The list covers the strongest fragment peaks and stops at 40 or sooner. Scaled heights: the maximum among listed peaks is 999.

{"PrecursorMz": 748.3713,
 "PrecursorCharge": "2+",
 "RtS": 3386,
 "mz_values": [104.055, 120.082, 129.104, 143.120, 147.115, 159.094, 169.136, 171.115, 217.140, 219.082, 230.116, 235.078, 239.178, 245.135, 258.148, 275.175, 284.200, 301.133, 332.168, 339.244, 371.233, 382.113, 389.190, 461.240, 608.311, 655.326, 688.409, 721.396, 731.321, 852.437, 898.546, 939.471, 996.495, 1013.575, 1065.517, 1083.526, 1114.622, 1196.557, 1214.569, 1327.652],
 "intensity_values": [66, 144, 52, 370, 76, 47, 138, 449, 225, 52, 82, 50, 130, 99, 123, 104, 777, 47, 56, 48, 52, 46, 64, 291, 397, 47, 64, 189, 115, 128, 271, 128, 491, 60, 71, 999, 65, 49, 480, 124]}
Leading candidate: M[Oxidation]SM[Oxidation]TDPIADLLTR
Confidence in the match: 90%
Runners-up: none in contention
Mods: oxidation on M1 and oxidation on M3
Elemental formula: C61H106N16O23S2
Calculated mass: 1494.7058 Da
Cleavages seen: 5 of 12
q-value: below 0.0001
Neutral mass: 1494.728 Da
Fragment ions: 104.055 Imm-M | 235.078 b2+ | 382.113 b3+ | 688.409 y6+ | 898.546 y8+ | 1013.575 y9+ | 1114.622 y10+

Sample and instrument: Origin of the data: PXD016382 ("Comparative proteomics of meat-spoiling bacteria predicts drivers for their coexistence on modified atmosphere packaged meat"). Proteins were digested with trypsin. Precursors were fragmented using HCD; instrument: Q Exactive HF-X.